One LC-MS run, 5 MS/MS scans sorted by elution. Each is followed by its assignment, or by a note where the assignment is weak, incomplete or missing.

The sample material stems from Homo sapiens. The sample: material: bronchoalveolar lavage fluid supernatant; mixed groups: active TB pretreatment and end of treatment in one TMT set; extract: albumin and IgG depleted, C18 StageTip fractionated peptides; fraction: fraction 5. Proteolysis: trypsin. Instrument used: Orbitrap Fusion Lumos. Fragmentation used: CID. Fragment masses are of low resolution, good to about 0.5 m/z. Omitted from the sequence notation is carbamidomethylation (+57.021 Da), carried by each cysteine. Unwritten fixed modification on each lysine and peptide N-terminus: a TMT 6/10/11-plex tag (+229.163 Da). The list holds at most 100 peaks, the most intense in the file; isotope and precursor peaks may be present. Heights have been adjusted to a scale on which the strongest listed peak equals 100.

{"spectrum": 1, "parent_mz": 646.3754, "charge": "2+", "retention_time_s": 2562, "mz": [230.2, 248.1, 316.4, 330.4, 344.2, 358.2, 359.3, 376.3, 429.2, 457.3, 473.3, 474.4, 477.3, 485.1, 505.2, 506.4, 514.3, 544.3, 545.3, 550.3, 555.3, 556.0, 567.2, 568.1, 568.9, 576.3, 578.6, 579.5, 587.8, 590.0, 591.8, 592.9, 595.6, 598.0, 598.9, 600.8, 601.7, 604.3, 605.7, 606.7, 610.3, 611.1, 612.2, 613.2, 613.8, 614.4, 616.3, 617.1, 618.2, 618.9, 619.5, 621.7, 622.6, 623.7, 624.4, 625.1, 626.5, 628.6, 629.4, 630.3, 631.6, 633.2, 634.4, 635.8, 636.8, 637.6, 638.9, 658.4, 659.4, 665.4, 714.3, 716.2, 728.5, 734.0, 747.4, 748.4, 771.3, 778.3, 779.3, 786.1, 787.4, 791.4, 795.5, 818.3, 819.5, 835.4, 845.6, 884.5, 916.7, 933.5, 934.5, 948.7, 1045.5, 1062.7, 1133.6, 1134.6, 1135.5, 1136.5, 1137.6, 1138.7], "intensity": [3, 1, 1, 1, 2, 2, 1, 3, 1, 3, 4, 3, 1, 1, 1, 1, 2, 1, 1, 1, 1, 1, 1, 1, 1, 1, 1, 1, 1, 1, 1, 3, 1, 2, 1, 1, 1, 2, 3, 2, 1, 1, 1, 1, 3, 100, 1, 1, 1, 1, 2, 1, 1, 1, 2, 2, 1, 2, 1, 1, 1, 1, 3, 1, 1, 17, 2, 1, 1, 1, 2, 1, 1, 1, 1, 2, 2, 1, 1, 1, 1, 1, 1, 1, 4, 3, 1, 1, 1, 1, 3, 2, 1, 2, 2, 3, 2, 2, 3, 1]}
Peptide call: QFQN[Deamidated]APK
Probability: 45%
Also possible: QFQ[Deamidated]NAPK (30%); NLGPGM[Oxidation]TK (10%)
Assignments under the best match: 637.6 (parent-H2O++); 473.3 (y2); 819.5 (b5); 376.3 (y1); 934.5 (y6)

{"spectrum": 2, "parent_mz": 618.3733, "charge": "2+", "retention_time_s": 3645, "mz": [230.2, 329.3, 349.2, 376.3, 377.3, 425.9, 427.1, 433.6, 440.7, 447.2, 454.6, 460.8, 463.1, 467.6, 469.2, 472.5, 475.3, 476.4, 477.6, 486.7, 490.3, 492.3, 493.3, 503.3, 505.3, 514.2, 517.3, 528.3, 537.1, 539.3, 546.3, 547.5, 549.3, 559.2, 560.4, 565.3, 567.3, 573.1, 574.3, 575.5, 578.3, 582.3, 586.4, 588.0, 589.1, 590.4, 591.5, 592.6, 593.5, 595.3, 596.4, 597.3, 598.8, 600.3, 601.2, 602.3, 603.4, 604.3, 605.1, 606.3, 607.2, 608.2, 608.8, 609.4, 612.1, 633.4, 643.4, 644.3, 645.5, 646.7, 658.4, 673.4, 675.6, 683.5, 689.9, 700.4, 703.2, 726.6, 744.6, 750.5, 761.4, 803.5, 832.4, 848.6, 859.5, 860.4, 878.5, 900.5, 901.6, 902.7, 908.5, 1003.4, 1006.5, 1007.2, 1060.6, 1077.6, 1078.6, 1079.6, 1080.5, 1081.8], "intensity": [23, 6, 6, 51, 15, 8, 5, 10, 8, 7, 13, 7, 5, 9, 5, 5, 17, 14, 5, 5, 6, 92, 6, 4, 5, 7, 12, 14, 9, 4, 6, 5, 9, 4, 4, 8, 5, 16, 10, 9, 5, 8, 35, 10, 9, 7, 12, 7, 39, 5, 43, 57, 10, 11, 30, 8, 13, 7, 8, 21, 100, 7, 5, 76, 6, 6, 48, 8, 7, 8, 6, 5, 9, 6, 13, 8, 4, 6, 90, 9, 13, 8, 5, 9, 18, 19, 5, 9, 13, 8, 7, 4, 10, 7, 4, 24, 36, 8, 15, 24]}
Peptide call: FDTPAVK
Probability: 99%
Precursor error: -0.5 ppm; Matched intensity: 33%
Assignments: 492.3 (b2); 744.6 (y5); 609.4 (parent-H2O++); 376.3 (y1); 643.4 (y4); 860.4 (b6); 859.5 (y6); 475.3 (y2); 377.3 (b1); 528.3 (y3-H2O); 761.4 (b5); 644.3 (y4 isotope); 565.3 (a3); 493.3 (b2 isotope); 546.3 (y3); 349.2 (a1)

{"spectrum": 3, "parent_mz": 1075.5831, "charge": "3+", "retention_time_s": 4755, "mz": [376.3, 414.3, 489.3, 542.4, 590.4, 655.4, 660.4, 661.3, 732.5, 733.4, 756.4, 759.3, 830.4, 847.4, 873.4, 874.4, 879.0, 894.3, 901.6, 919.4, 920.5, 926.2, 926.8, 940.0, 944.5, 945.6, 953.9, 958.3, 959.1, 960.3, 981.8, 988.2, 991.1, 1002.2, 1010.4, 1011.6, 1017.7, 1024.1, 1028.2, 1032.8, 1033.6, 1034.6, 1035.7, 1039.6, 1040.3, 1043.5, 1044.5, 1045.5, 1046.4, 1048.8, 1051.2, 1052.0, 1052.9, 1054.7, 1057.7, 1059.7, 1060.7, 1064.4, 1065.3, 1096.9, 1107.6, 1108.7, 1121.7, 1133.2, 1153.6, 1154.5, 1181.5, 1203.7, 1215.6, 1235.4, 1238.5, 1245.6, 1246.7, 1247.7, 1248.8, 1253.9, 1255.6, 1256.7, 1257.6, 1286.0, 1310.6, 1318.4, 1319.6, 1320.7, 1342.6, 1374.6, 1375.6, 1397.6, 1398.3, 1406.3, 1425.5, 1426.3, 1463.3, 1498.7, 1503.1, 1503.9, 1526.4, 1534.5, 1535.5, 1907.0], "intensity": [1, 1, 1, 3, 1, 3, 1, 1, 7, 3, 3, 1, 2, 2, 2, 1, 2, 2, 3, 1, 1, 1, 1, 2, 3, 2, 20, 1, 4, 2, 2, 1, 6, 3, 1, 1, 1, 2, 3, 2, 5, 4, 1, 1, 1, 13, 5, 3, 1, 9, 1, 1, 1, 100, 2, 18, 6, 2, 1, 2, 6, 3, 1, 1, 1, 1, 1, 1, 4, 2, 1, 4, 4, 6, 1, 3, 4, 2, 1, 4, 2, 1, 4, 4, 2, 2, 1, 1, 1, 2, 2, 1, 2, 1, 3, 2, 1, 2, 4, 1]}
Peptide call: AIQLTYNPDESSKPN[Deamidated]M[Oxidation]IDAATLK
Probability: 95%
Precursor error: +0.6 ppm; Matched intensity: 27%
Assignments: 953.9 (b13++); 1059.7 (b15++); 732.5 (y5); 1107.6 (y8); 1033.6 (b7); 1245.6 (b9); 1319.6 (y10); 1246.7 (b9 isotope); 1034.6 (b7 isotope); 1320.7 (y10 isotope); 944.5 (b13-H2O++); 542.4 (b3); 1108.7 (y8 isotope); 733.4 (y5 isotope); 655.4 (b4); 756.4 (b5); 1002.2 (b14++); 1374.6 (b10); 1425.5 (b22++); 1375.6 (b10 isotope)

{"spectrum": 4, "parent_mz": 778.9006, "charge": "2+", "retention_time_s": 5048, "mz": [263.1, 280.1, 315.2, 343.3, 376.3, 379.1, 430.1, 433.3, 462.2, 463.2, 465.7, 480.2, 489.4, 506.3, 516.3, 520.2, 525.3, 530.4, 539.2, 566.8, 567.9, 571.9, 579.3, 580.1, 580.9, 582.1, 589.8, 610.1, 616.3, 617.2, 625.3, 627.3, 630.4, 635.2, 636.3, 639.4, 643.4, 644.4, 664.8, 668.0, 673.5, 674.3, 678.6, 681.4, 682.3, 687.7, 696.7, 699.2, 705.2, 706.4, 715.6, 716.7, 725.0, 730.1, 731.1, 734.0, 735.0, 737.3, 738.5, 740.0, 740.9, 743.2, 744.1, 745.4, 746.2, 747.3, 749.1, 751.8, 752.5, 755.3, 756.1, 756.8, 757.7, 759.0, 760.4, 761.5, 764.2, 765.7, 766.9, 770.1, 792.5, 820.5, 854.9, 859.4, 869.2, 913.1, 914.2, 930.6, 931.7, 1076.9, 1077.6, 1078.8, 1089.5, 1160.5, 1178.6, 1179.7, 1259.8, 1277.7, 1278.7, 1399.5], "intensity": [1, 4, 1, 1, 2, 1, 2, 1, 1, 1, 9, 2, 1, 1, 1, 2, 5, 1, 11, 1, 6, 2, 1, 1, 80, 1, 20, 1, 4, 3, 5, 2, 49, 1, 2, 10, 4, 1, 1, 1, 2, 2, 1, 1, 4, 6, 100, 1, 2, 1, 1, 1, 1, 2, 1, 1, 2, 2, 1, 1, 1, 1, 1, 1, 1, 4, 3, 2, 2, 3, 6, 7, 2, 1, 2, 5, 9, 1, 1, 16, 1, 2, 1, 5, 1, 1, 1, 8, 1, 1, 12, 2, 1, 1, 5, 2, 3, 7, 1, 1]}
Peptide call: LYHSEAFTVNF
Probability: 99%
Precursor error: -0.5 ppm; Matched intensity: 70%
Assignments: 696.7 (b10++); 580.9 (b8-H2O++); 630.4 (b9-H2O++); 589.8 (b8++); 770.1 (parent-H2O++); 1077.6 (b7); 539.2 (b7++); 639.4 (b9++); 465.7 (b6++); 930.6 (b6); 1277.7 (b9); 1178.6 (b8); 859.4 (b5); 625.3 (b3-H2O); 643.4 (b3); 280.1 (y2); 627.3 (y5); 1179.7 (b8 isotope); 1278.7 (b9 isotope); 931.7 (b6 isotope); 644.4 (b3 isotope)

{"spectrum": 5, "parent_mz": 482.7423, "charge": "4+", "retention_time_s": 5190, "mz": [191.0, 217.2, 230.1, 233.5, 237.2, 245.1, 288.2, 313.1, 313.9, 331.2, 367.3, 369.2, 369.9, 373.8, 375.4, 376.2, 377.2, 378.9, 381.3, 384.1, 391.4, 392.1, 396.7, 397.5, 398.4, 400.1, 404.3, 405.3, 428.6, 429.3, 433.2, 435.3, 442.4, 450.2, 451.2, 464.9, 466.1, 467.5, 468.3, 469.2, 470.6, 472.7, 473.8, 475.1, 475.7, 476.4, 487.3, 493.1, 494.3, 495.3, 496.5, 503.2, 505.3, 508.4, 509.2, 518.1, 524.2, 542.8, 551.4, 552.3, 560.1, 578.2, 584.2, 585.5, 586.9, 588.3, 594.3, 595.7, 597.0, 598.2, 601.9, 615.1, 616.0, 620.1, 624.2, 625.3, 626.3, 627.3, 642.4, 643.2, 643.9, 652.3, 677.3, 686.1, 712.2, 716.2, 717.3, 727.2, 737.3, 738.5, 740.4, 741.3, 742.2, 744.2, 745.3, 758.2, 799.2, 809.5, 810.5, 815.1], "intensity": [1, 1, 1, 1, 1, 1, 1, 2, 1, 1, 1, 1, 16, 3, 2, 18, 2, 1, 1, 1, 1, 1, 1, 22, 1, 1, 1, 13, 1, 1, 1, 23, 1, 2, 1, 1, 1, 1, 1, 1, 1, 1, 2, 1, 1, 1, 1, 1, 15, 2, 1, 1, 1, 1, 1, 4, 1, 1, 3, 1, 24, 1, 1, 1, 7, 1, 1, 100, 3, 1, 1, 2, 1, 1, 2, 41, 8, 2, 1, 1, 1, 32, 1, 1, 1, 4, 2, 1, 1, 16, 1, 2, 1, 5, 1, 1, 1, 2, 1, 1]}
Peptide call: TYMLAFDVNDEK plus an aluminium ion in place of three protons (+23.958 Da), site not determined
Probability: 90%
Assignments: 595.7 (y8++); 625.3 (b3); 652.3 (y9++); 560.1 (y7++); 376.2 (y1); 738.5 (b4); 369.9 (b4++); 494.3 (b2); 405.3 (b5++); 626.3 (b3 isotope); 586.9 (y8-H2O++); 551.4 (y7-H2O++); 741.3 (y4-NH3); 495.3 (b2 isotope); 377.2 (y1 isotope); 742.2 (y4-NH3 isotope)